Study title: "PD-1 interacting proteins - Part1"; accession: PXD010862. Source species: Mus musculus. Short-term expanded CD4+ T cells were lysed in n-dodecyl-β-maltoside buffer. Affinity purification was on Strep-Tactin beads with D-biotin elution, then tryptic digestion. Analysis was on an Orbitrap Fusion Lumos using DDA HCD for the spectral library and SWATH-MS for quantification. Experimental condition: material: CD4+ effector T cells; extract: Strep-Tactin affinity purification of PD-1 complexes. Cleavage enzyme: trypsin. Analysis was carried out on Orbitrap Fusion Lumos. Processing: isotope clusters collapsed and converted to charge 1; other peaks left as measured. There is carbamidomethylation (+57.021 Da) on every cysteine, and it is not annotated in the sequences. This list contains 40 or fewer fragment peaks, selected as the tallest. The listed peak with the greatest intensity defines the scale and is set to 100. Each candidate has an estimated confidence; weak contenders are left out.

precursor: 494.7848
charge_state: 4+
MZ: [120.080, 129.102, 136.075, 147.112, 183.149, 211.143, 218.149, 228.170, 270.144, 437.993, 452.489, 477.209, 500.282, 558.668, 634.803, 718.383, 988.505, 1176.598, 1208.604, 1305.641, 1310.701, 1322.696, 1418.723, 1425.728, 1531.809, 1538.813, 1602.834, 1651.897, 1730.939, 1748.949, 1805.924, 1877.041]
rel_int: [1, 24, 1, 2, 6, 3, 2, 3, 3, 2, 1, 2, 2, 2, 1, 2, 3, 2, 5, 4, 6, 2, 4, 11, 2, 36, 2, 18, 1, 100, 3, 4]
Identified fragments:
- 147.112: y(1)
- 218.149: y(2)
- 1310.701: y(11)
- 1425.728: y(12)
- 1538.813: y(13)
- 1651.897: y(14)
- 1748.949: y(15)
- 437.993: y(15)⁴⁺
- 1877.041: y(16)
- 228.170: b(2)
- 129.102: y(1)-H2O
- 1730.939: y(15)-H2O
- 211.143: b(2)-NH3
Possible identities:
1. VKPLLN[+0.9840]SIRHEDELLAK 95%
Modifications: deamidation on N6 | Molecular formula: C88H150N24O27 | Calculated monoisotopic mass: 1975.1102 Da | Precursor mass error: -0.1 ppm | Bond coverage: 8 of 16 | Observed mass: 1975.110 Da